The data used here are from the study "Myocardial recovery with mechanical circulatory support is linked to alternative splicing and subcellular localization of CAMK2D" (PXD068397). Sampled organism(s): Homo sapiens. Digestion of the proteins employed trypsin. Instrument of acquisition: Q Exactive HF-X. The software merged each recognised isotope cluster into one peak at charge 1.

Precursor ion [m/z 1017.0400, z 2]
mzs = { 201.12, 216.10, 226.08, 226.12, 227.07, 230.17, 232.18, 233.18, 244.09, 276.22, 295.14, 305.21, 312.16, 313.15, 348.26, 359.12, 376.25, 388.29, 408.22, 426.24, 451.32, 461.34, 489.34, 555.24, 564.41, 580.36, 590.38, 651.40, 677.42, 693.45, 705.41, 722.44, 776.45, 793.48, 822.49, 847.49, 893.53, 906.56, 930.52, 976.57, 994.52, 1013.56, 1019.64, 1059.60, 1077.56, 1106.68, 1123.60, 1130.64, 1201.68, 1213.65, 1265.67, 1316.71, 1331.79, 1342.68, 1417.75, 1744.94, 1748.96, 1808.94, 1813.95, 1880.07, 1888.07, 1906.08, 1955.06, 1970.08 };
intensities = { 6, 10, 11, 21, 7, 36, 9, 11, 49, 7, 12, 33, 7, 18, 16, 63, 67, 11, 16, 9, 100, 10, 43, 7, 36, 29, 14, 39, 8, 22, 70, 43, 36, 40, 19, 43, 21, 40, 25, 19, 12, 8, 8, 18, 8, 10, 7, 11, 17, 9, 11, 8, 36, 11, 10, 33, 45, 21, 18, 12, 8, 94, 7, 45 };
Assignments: 451.32 is y1, 580.36 is y2, 651.40 is y3, 722.44 is y4, 793.48 is y5, 906.56 is y6, 1019.64 is y7, 1106.68 is y8, 1331.79 is y10, 244.09 is b2, 359.12 is b3, 705.41 is y4-NH3, 776.45 is y5-NH3, 226.08 is b2-H2O, 227.07 is b2-NH3, 555.24 is b5-H2O, 216.10 is a2, 295.14 is int(PQS-H2O), 313.15 is int(PQS), 426.24 is int(PQSI), 305.21 is whole tag
Match: NEDITEPQSILAAAEK[TMTpro]
Conf.: confident
Modifications: a TMTpro tag on K16 | Molecular formula: C81[13C]7H146N20[15N]2O32 | Theoretical neutral mass: 2032.0649 Da | Mass error: +0.3 ppm | Bond coverage: 11 of 15 | Organism: Homo sapiens